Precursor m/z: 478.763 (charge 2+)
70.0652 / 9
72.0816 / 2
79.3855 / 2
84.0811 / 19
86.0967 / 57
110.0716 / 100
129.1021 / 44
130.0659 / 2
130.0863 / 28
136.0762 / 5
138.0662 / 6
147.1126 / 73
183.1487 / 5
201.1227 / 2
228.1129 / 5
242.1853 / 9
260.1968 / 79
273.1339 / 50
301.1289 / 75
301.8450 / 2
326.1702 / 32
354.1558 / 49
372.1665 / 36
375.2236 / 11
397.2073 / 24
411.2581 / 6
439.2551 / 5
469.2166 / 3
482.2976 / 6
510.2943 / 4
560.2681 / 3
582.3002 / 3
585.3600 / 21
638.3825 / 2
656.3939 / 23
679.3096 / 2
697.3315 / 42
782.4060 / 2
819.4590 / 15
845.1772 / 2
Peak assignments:
* 70.07 = immonium P
* 84.08 = immonium K-NH3
* 86.10 = immonium L/I
* 110.07 = immonium H
* 129.10 = y(1)-H2O
* 130.09 = y(1)-NH3
* 136.08 = immonium Y
* 147.11 = y(1)
* 242.19 = y(2)-H2O
* 260.20 = y(2)
* 273.13 = a(2)
* 301.13 = b(2)
* 326.17 = PID internal
* 354.16 = b(3)-H2O
* 372.17 = b(3)
* 375.22 = y(3)
* 397.21 = APID internal
* 439.26 = PIDI internal
* 469.22 = b(4)
* 582.30 = b(5)
* 585.36 = y(5)
* 638.38 = y(6)-H2O
* 656.39 = y(6)
* 697.33 = b(6)
* 819.46 = y(7)
Suggested sequence: HYAPIDIK
P(correct): 99%
Other possibilities: nothing close
Molecular formula: C45H69N11O12
Calculated monoisotopic mass: 955.5127 Da
Cleavages seen: 7 of 7
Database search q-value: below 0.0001
From protein: Pyrroloquinoline quinone-dependent pyranose dehydrogenase beta-propeller domain-containing protein (SMACR_09305, A0A8S8ZWW0)
Location: 334-341
Protein's organism: Sordaria macrospora
Cleavage: one end was not made by the enzyme
Order taken from the database: none

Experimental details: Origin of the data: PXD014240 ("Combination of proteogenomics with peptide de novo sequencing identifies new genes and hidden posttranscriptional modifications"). The sample was taken from Sordaria macrospora. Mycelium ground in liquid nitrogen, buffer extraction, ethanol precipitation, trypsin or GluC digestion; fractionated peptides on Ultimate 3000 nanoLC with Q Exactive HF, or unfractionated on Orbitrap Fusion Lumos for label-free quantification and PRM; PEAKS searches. Conditions of this sample: strain: R19027 (wild type); genotype: wild type; genome: PRJNA391581; material: mycelium; time: 7 days; medium: BMM liquid medium; method: trypsin digestion, pH 8. Protein cleavage by trypsin.